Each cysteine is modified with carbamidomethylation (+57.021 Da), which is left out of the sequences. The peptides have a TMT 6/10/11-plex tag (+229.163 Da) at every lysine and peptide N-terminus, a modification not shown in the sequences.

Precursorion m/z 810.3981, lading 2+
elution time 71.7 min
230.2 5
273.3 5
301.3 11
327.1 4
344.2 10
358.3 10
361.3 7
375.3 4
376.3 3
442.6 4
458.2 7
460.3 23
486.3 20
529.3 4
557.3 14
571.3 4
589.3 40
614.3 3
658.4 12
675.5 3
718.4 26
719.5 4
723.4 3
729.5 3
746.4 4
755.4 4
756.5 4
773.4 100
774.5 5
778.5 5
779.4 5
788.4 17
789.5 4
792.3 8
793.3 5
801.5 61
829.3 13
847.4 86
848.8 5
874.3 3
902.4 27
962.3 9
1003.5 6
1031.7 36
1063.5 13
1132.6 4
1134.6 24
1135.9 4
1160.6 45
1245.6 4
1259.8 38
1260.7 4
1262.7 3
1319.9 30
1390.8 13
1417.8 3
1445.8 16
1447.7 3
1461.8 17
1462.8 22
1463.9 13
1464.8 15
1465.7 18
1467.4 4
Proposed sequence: AGQATDEEEVWR (confidence 99%)
Mods: only the fixed ones | Molecular formula: C66[13C]4H107N18[15N]O25 | Calculated mass: 1618.7790 Da | Matched intensity: 75% | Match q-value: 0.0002 | Protein's organism: Paratrimastix pyriformis | Neutral mass: 1618.782 Da
Labelled peaks: {"a1": 273.3, "b1": 301.3, "y2-NH3": 344.2, "b2": 358.3, "y2": 361.3, "a3": 458.2, "y3": 460.3, "b3": 486.3, "a4": 529.3, "b4": 557.3, "y4-H2O": 571.3, "y4": 589.3, "b5": 658.4, "y5": 718.4, "y5 isotope": 719.5, "b6-H2O": 755.4, "b6": 773.4, "b6 isotope": 774.5, "p-H2O++": 801.5, "y6-H2O": 829.3, "y6": 847.4, "b7": 902.4, "y7": 962.3, "a8": 1003.5, "b8": 1031.7, "y8": 1063.5, "a9": 1132.6, "y9": 1134.6, "b9": 1160.6, "y10-NH3": 1245.6, "b10": 1259.8, "b10 isotope": 1260.7, "y10": 1262.7, "a11": 1417.8, "b11": 1445.8}

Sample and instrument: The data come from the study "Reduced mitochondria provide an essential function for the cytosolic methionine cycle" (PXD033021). Species sampled: Paratrimastix pyriformis. Proteins were digested with trypsin. Tandem mass spectra were obtained on Orbitrap Fusion by means of CID fragmentation. The fragment scans are low resolution (about ±0.5 m/z).